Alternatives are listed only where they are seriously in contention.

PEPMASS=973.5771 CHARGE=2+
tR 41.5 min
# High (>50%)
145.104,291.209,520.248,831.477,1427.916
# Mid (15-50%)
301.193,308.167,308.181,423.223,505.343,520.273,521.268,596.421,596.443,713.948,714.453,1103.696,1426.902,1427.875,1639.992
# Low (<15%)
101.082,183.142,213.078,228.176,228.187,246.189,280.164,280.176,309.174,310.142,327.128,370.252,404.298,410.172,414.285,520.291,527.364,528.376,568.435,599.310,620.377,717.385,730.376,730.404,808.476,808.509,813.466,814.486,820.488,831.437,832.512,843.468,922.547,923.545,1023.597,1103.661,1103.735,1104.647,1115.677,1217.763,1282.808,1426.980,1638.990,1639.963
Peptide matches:
* (itraq4)-YPDPLIK(itraq4)PNDTIK(itraq4): 0.99
Precursor error: +7.5 ppm
Share of listed intensity explained: 48%
Bond coverage: 9 of 12
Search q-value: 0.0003
Neutral mass: 1945.140 Da
Order taken from the database: P2-D3, P4-L5, P8-N9
Fragment annotation:
ion	m/z
b3	520.248
y6	831.477
y1	291.209
y10	1426.902
y10++ isotope	714.453
b1	308.167
y3	505.343
int PLIK(itraq4)	596.421
y10++	713.948
y12 isotope	1639.992
int PDPL	423.223
y12	1638.990
y7	1103.661
b6	843.468
b7	1115.677
a1	280.176
y2	404.298
int PND	327.128
y6-H2O	813.466
y5-NH3	717.385
b5	730.376
y4	620.377

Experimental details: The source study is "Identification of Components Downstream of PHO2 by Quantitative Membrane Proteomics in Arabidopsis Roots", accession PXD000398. Origin (species): Arabidopsis thaliana. The study searched for proteins downstream of the ubiquitin-conjugating enzyme PHO2 in Arabidopsis roots. It used iTRAQ-labelled quantitative membrane proteomics, comparing wild type and the pho2 mutant under two phosphate growth conditions, with SCX-fractionated replicate sets. Recorded for this sample: material: root; fraction: SCX fraction 48. Proteins were subjected to digestion with trypsin. Instrument used: TripleTOF 5600.